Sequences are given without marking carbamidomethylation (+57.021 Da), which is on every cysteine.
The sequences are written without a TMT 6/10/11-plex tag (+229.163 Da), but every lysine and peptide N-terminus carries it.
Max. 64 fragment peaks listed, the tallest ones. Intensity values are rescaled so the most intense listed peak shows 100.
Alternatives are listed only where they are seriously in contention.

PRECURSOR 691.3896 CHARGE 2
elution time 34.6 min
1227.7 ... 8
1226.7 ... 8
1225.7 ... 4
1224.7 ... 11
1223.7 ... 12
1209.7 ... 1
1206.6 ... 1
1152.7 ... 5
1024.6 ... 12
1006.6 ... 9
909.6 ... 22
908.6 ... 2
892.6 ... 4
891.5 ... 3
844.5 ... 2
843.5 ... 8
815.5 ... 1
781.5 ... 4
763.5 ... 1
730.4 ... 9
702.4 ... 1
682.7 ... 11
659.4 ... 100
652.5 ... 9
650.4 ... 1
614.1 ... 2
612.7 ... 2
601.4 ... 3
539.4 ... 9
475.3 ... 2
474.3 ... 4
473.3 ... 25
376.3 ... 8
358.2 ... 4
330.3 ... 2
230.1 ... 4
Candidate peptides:
1) QDQELYK (0.99)
Theoretical neutral mass: 1380.7655 Da | Precursor error: -0.6 ppm | Matched intensity: 47% | Cleavages seen: 6 of 6 | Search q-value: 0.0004 | Protein match: Protein MMS22-like (MMS22L, Q6ZRQ5) | Protein positions: 470-476 | Organism: Homo sapiens | Neutral mass: 1380.765 Da | Order not shown by the fragments: none
Interpreted peaks: 376.3 -> y1 | 539.4 -> y2 | 652.5 -> y3 | 781.5 -> y4 | 909.6 -> y5 | 1024.6 -> y6 | 358.2 -> b1 | 473.3 -> b2 | 601.4 -> b3 | 730.4 -> b4 | 843.5 -> b5 | 1006.6 -> b6 | 763.5 -> y4-H2O | 891.5 -> y5-H2O | 892.6 -> y5-NH3 | 330.3 -> a1 | 682.7 -> precursor-H2O²⁺ | 474.3 -> b2 M+1 | 844.5 -> b5 M+1

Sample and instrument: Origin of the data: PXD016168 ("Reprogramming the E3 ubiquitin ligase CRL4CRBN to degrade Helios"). Source species: Homo sapiens. Recorded for this sample: run type: fraction series; strain: Jurkat; material: cells; health: T-cell acute lymphoblastic leukemia cell line; time: 4 hours; tmt channels: vehicle (DMSO) x3, ALV1 1 µM, ALV2 1 µM; fraction: 22. Proteolysis: trypsin. The measurements used Orbitrap Fusion Lumos as the mass spectrometer and CID for fragmentation. Fragment tolerance: 0.5 m/z.